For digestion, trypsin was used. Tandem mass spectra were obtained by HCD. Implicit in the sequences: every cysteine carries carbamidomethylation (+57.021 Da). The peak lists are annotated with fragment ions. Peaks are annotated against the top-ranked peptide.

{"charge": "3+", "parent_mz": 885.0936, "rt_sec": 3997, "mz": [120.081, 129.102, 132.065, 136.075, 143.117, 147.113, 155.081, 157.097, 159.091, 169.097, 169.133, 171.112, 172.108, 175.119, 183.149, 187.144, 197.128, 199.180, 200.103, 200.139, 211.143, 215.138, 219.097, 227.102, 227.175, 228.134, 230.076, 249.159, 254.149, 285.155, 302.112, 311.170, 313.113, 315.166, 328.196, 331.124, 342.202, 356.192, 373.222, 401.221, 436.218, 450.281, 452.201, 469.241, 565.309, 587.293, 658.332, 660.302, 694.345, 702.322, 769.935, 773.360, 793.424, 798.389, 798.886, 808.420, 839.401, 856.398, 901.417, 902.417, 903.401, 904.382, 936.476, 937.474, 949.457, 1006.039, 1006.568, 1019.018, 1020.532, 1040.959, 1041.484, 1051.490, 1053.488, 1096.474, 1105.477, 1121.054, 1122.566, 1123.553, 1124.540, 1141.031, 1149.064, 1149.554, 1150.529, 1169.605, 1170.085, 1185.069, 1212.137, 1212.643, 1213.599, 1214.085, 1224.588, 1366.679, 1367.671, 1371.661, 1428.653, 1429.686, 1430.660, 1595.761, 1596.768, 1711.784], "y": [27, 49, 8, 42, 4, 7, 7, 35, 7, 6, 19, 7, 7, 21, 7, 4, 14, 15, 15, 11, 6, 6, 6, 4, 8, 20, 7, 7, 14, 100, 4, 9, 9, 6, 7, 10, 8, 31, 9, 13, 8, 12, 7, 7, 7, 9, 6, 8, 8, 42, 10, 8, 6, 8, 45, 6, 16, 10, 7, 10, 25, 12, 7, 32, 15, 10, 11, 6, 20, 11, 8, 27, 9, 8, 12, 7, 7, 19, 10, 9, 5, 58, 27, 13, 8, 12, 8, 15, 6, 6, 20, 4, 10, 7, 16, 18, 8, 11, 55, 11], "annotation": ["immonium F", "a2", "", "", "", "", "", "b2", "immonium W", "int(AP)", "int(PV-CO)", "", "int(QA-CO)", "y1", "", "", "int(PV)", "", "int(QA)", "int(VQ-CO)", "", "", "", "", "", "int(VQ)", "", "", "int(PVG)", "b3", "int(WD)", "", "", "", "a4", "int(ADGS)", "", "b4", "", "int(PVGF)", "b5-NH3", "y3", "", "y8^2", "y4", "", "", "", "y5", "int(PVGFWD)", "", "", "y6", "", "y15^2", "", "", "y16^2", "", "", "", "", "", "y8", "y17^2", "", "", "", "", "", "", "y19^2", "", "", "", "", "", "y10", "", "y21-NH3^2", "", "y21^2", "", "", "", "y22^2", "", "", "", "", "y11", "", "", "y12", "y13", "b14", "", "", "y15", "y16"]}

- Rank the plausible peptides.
  GVQAPVGFWDPAGFTADGSVEDFKR
How sure: 0.99

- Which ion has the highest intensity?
  Peak m/z 285.155 -> b3: the first 3 residues (GVQ), charge 1+.

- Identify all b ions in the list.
  b2, b3, b4 and b14.